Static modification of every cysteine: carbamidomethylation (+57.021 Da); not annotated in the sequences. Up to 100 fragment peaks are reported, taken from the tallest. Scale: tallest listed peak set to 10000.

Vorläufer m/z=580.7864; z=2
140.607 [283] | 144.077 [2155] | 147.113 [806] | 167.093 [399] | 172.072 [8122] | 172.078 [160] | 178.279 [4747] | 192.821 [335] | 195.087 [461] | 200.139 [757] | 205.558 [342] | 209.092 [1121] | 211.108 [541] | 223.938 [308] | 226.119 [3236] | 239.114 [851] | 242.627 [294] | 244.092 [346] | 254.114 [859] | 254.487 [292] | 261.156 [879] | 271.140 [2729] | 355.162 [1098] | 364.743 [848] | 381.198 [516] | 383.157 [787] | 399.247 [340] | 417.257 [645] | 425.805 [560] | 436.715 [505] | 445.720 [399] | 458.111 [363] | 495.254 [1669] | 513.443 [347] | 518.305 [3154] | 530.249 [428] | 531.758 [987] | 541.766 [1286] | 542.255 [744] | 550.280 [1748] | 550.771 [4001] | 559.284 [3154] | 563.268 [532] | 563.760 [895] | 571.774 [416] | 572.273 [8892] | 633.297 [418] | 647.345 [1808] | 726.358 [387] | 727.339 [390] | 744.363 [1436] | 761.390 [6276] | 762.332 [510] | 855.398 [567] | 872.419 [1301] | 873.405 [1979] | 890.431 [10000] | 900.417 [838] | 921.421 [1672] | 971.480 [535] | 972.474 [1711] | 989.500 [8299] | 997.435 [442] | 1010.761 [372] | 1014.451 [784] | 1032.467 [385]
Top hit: [+43.0058]-QVENETRNK
Posterior probability: 80%
Alternatives: none in contention
Measured neutral mass: 1159.558 Da
Matched peaks: {"147.11": "y1", "261.16": "y2", "417.26": "y3", "518.31": "y4", "647.35": "y5", "761.39": "y6", "381.20": "y6²⁺", "890.43": "y7", "445.72": "y7²⁺", "989.50": "y8", "495.25": "y8²⁺", "172.07": "b1", "271.14": "b2", "900.42": "b7", "1014.45": "b8", "399.25": "y3-H2O", "744.36": "y6-NH3", "872.42": "y7-H2O", "873.41": "y7-NH3", "436.72": "y7-H2O²⁺", "972.47": "y8-NH3", "254.11": "b2-NH3", "383.16": "b3-NH3", "997.44": "b8-NH3", "144.08": "a1", "572.27": "p-NH3²⁺", "244.09": "internal EN"}

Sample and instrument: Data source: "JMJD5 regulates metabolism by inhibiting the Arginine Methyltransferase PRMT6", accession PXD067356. Species listed for the study: Homo sapiens and Mus musculus. The study asks how the dioxygenase JMJD5 acts on its targets and identifies arginine hydroxylation of ISY1, which then inhibits PRMT6. These runs analyse ISY1 in the presence of wild-type or catalytically dead JMJD5, in triplicate, presumably to detect the JMJD5-dependent hydroxylation. The sample: genotype: JMJD5 catalytically dead mutant. Enzyme used for proteolysis: trypsin. Acquired on Orbitrap Fusion Lumos with HCD.